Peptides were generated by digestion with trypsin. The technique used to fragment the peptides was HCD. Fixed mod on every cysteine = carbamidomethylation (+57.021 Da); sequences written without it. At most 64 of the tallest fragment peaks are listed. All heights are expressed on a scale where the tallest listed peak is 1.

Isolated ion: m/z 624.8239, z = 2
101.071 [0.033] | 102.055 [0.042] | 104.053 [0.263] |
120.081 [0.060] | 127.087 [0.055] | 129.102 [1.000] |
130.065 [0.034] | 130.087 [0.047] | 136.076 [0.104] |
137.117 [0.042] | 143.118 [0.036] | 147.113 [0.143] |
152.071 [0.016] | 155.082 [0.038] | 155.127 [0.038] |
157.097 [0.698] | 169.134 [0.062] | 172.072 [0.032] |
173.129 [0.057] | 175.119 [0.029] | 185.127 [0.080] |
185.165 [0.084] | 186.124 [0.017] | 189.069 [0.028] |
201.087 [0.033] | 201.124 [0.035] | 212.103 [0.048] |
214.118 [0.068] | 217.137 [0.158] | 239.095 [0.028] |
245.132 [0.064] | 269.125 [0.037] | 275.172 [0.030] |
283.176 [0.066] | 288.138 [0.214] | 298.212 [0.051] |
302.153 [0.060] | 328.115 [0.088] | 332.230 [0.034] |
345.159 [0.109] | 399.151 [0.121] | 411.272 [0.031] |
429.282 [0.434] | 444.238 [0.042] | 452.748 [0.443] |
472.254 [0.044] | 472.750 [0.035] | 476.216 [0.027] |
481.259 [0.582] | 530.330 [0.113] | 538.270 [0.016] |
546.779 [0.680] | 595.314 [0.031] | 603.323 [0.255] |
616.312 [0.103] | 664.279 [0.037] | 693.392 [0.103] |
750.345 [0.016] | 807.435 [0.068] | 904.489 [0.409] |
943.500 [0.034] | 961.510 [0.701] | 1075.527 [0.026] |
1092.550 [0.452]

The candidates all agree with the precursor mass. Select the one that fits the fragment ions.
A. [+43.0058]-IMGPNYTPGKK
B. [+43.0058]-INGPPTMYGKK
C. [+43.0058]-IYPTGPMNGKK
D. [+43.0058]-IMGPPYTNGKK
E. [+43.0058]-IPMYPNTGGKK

Option: A; peptide: [+43.0058]-IMGPNYTPGKK. Matching b and y ions: 15 for A, 5 for B, 5 for C, 12 for D and 5 for E.

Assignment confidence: 99%
Peak identities: 147.113: y1 | 332.230: y3 | 429.282: y4 | 530.330: y5 | 693.392: y6 | 807.435: y7 | 904.489: y8 | 452.748: y8++ | 961.510: y9 | 481.259: y9++ | 1092.550: y10 | 546.779: y10++ | 157.097: b1 | 288.138: b2 | 345.159: b3 | 130.087: y1-NH3 | 411.272: y4-H2O | 444.238: y8-NH3++ | 943.500: y9-H2O | 472.254: y9-H2O++ | 472.750: y9-NH3++ | 1075.527: y10-NH3 | 538.270: y10-NH3++ | 129.102: a1 | 616.312: precursor-NH3++ | 127.087: int. GP-CO | 155.082: int. GP | 186.124: int. GK | 189.069: int. MG | 212.103: int. PN | 269.125: int. GPN | 283.176: int. PGK | 476.216: int. PNYT | 104.053: imm(M) | 136.076: imm(Y)